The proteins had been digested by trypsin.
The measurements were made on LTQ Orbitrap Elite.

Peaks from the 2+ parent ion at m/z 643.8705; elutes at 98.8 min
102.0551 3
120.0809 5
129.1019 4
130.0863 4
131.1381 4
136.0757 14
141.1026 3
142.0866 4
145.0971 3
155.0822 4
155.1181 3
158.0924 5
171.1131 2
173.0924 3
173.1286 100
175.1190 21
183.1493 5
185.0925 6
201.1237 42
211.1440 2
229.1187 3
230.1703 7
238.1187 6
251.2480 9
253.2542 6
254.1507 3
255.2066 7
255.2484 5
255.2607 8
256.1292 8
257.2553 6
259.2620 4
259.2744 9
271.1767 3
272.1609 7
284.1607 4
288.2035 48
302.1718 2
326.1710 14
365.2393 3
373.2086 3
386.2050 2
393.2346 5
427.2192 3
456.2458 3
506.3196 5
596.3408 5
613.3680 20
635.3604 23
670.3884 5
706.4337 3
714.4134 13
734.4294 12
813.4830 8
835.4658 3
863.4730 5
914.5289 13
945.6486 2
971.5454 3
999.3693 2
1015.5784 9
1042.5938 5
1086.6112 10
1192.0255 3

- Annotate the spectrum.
  175.1190 [y1 +R], 288.2035 [y2 +L], 613.3680 [y5 +PLD], 714.4134 [y6 +T], 813.4830 [y7 +V], 914.5289 [y8 +T], 1015.5784 [y9 +T], 1086.6112 [y10 +A], 201.1237 [b2 +TV], 272.1609 [b3 +A], 373.2086 [b4 +T], 158.0924 [y1-17], 271.1767 [y2-17], 386.2050 [y3-17], 596.3408 [y5-17], 254.1507 [b3-18], 456.2458 [b5-18], 173.1286 [a2], 635.3604 [precursor-17^2+], 145.0971 [AT-28 internal], 155.0822 [AT-18 internal], 171.1131 [VA internal], 173.0924 [AT internal], 183.1493 [PL-28 internal], 211.1440 [PL internal], 229.1187 [LD internal], 284.1607 [TTV-18 internal], 302.1718 [TTV internal], 326.1710 [PLD internal], 427.2192 [TPLD internal]

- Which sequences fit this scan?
  TVATTVTPLDLR (99%)

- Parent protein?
  C1q domain-containing protein (MGAL_10B063850, A0A8B6FMD0), residues 161 to 172.

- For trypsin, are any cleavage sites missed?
  No, none.

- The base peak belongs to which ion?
  It is a2 at m/z 173.1286: the first 2 residues (TV), charge 1+, minus CO.

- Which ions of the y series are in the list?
  y1, y2, y5, y6, y7, y8, y9 and y10.